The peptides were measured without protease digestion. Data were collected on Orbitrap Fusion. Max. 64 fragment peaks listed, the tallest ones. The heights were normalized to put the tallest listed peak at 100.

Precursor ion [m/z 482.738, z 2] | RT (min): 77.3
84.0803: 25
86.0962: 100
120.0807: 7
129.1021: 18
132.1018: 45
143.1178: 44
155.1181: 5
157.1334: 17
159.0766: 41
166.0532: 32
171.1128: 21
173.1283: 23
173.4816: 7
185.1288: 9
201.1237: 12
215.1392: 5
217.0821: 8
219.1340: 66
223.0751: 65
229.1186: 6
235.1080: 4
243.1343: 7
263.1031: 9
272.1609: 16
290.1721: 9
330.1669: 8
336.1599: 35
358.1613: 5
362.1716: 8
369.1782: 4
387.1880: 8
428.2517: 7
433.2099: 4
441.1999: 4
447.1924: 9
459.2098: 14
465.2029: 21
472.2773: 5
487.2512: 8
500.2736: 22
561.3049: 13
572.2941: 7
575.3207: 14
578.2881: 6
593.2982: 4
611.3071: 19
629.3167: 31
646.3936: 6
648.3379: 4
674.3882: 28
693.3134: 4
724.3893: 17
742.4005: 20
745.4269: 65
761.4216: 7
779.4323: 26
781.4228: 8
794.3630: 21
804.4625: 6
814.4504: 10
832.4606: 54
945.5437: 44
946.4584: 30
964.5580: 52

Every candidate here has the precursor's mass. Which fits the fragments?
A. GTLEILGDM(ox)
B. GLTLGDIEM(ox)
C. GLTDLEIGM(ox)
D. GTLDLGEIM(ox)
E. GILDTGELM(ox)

Candidate C, GLTDLEIGM(ox). Counting the matched b and y ions gives 4 for A, 5 for B, 13 for C, 8 for D and 5 for E.

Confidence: 99%
Fragment ions: 86.0962 immonium L/I; 143.1178 a2; 159.0766 y2-CH4SO; 166.0532 y1; 171.1128 b2; 201.1237 DL-CO internal; 215.1392 LT internal; 217.0821 TD internal; 223.0751 y2; 229.1186 DL internal; 243.1343 LE internal; 272.1609 b3; 330.1669 LTD internal; 336.1599 y3; 358.1613 DLE internal; 369.1782 b4-H2O; 387.1880 b4; 447.1924 y4-H2O; 459.2098 TDLE internal; 465.2029 y4; 472.2773 a5; 500.2736 b5; 578.2881 y5; 611.3071 b6-H2O; 629.3167 b6; 693.3134 y6; 724.3893 b7-H2O; 742.4005 b7; 794.3630 y7
Probably mixed in: ALKDFVASI (2+), giving 132.1018 y1; 185.1288 b2; 219.1340 y2; 290.1721 y3; 428.2517 b4; 575.3207 b5; 674.3882 b6; 745.4269 b7; 779.4323 y7; 832.4606 b8